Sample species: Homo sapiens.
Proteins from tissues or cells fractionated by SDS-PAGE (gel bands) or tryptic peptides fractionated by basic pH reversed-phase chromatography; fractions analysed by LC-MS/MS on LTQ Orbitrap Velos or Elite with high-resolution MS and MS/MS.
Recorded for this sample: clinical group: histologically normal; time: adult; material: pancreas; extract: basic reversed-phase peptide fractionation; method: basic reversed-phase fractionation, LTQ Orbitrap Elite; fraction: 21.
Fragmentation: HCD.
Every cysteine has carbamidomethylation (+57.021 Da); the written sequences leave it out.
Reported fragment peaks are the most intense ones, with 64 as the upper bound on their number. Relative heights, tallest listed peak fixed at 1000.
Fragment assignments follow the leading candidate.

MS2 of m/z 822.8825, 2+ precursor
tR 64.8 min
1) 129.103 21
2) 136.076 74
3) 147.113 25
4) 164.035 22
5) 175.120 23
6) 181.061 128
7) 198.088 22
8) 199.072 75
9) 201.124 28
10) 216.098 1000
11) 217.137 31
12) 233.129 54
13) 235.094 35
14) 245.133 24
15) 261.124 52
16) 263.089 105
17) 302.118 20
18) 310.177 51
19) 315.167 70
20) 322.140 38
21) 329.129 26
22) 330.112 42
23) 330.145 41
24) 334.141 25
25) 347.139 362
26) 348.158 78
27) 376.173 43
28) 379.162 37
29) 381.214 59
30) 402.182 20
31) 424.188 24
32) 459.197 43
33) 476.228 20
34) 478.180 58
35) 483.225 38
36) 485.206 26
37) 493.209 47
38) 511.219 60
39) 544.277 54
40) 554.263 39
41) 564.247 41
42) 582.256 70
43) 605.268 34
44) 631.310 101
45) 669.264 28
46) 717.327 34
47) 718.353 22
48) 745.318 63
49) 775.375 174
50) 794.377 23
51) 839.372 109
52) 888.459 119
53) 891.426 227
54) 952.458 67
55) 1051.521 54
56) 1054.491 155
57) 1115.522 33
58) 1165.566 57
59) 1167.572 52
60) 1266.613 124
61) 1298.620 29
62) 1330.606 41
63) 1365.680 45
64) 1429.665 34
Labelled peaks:
147.113,y1 +K
310.177,y2 +Y
381.214,y3 +A
544.277,y4 +Y
631.310,y5 +S
794.377,y6 +Y
891.426,y7 +P
1054.491,y8 +Y
1167.572,y9 +I
1298.620,y10 +M
1429.665,y11 +M
216.098,b2 +SQ
347.139,b3 +M
478.180,b4 +M
129.103,y1-H2O
198.088,b2-H2O
199.072,b2-NH3
329.129,b3-H2O
330.112,b3-NH3
217.137,internal MI-CO
233.129,internal YP-CO
235.094,internal MM-CO
245.133,internal MI
261.124,internal YP
263.089,internal MM
322.140,internal SYA
330.145,internal PYS-H2O
348.158,internal PYS
376.173,internal MMI
424.188,internal YPY
485.206,internal YSYA
511.219,internal YPYS
582.256,internal PYSYA
745.318,internal PYSYAY
136.076,imm Y
Call: SQMMIYPYSYAYK
Confidence: fairly high
Modified residues: none
Formula: C77H109N15O21S2
Theoretical neutral mass: 1643.7364 Da
Bond coverage: 11 of 12
Taxon: Homo sapiens
Precursor neutral mass: 1643.750 Da
Residues whose order the peaks leave open: S1-Q2